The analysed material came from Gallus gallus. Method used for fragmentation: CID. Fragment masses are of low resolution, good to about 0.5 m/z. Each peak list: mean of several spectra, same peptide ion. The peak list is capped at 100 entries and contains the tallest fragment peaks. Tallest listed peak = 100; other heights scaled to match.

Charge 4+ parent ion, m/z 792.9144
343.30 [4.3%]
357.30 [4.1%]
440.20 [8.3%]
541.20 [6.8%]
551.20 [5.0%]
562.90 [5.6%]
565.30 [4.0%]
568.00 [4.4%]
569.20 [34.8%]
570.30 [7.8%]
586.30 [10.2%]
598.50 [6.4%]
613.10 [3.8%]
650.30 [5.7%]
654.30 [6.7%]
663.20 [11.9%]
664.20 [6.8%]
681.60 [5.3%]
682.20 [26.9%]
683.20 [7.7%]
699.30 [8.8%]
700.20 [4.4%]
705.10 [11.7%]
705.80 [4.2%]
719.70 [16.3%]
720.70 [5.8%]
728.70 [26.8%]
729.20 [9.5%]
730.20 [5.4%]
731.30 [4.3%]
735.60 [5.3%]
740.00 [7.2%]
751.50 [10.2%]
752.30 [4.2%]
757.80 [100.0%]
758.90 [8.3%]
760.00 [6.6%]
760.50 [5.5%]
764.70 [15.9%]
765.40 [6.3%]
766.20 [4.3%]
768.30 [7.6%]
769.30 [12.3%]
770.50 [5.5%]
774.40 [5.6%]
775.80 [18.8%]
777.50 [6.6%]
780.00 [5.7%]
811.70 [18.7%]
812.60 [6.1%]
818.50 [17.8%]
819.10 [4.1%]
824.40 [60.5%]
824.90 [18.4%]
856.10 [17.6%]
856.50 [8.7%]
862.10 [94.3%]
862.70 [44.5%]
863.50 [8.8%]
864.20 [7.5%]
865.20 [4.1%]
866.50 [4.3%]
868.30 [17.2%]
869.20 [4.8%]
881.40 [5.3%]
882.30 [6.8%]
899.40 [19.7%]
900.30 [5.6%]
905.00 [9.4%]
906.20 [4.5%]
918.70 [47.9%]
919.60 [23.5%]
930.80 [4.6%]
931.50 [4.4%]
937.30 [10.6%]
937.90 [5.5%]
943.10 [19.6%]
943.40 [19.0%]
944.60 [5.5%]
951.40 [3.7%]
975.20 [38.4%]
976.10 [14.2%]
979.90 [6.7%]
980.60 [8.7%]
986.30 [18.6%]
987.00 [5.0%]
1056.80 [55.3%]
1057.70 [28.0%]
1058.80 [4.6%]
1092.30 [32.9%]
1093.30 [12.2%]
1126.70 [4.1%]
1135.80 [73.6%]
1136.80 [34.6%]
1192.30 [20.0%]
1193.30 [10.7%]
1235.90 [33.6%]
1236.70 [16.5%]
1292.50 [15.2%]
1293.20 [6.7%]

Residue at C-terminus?
It is arginine (R).

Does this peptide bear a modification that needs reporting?
No modifications to list.

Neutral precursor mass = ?
With 1.00728 as the proton mass, (m/z − 1.00728) × 4 = 3167.628 Da.

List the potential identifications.
#1 GGVENELSLSAYITIALLEAGHSMSHTVIR [99%]

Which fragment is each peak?
y15^2 = 811.70 | y16^2 +I = 868.30 | y17^2 +T = 918.70 | y18^2 +I = 975.20 | y19^2 +Y = 1056.80 | y20^2 +A = 1092.30 | y20^3 = 728.70 | y21^2 +S = 1135.80 | y21^3 = 757.80 | y22^2 +L = 1192.30 | y23^2 +S = 1235.90 | y23^3 = 824.40 | y24^2 +L = 1292.50 | y24^3 = 862.10 | y25^3 +E = 905.00 | y26^3 +N = 943.10 | b4 = 343.30 | b6 +NE = 586.30 | b7 +L = 699.30 | b9 +SL = 899.40 | b10 +S = 986.30 | b15^2 = 774.40 | b5-NH3 = 440.20 | b6-NH3 = 569.20 | b7-NH3 = 682.20 | b8-H2O = 768.30 | b8-NH3 = 769.30 | b9-H2O = 881.40 | b6-NH3 M+1 = 570.30 | b7-NH3 M+1 = 683.20 | b7 M+1 = 700.20 | b9 M+1 = 900.30

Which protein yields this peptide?
Ovostatin (P20740), residues 1099 to 1128.

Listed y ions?
y15, y16, y17, y18, y19, y20, y21, y22, y23, y24, y25 and y26.